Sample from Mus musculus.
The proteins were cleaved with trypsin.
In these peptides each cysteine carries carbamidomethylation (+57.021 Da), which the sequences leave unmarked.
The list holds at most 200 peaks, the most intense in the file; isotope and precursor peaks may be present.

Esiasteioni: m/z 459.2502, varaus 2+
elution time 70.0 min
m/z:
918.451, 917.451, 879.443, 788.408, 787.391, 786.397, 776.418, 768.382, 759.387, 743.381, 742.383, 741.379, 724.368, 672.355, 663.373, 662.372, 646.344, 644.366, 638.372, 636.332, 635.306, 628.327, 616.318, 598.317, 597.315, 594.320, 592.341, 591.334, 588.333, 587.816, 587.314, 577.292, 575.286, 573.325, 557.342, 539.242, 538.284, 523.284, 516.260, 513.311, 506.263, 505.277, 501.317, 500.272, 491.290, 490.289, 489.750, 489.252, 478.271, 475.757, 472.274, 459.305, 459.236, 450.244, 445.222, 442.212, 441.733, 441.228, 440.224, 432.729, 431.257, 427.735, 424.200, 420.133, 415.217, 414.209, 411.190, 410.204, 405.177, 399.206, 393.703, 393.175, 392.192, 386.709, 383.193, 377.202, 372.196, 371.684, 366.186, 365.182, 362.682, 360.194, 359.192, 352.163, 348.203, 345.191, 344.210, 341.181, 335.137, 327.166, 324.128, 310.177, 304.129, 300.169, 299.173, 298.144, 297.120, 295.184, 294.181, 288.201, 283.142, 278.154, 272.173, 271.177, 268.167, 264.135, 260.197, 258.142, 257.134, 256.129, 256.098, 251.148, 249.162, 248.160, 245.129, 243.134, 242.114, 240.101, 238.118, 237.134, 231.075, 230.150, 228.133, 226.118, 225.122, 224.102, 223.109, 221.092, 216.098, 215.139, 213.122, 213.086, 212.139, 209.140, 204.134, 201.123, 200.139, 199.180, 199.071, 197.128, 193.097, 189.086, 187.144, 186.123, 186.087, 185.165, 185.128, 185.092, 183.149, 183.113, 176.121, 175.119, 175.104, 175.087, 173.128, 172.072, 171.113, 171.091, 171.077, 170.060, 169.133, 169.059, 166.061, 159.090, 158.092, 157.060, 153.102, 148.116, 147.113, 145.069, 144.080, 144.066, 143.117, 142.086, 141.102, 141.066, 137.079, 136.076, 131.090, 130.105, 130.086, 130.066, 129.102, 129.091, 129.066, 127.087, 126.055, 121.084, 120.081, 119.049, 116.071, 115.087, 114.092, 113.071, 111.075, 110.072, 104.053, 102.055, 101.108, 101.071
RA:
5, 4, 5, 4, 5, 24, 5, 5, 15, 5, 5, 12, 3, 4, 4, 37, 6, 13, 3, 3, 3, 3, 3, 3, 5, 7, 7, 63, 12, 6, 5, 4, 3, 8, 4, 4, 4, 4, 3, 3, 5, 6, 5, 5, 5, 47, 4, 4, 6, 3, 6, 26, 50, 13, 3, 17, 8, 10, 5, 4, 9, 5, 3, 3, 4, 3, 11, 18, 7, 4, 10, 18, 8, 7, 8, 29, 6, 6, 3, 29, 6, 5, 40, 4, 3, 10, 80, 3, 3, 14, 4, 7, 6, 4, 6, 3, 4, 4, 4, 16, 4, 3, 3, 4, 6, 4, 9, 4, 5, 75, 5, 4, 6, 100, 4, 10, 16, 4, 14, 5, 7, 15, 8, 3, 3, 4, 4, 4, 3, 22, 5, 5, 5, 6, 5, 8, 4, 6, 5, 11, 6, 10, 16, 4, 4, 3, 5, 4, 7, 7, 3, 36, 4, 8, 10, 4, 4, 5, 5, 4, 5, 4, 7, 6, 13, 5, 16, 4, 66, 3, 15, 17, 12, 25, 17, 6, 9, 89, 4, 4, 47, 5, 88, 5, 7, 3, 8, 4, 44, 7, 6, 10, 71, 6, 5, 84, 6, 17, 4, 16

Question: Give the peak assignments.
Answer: 101.108 immonium K, 102.055 immonium E, 114.092 a1, 129.102 y1-H2O, 130.086 y1-NH3, 130.105 y1-H2O M+1, 131.090 y1-NH3 M+1, 142.086 b1, 147.113 y1, 148.116 y1 M+1, 158.092 NA-CO internal, 186.087 NA internal, 187.144 TL-CO internal, 197.128 TL-H2O internal, 215.139 TL internal, 225.122 LE-H2O internal, 228.133 a2, 230.150 y2-H2O, 237.134 y4-NH3 2+, 238.118 b2-H2O, 243.134 LE internal, 248.160 y2, 249.162 y2 M+1, 256.129 b2, 257.134 b2 M+1, 299.173 a3, 327.166 b3, 359.192 y3-H2O, 360.194 y3-H2O M+1, 377.202 y3, 410.204 b4-H2O, 411.190 b4-NH3, 415.217 ATLE internal, 450.244 parent-H2O 2+, 472.274 y4-H2O, 490.289 y4, 491.290 y4 M+1, 523.284 b5-H2O, 573.325 y5-H2O, 591.334 y5, 592.341 y5 M+1, 644.366 y6-H2O, 662.372 y6, 663.373 y6 M+1, 759.387 y7-NH3, 776.418 y7

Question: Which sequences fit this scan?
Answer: [Formyl]-INATLETK [90%]

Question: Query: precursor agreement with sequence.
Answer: A theoretical m/z of 459.2506 puts the error at -0.8 ppm.

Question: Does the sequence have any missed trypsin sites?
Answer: No missed sites.

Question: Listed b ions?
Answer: b1, b2 and b3.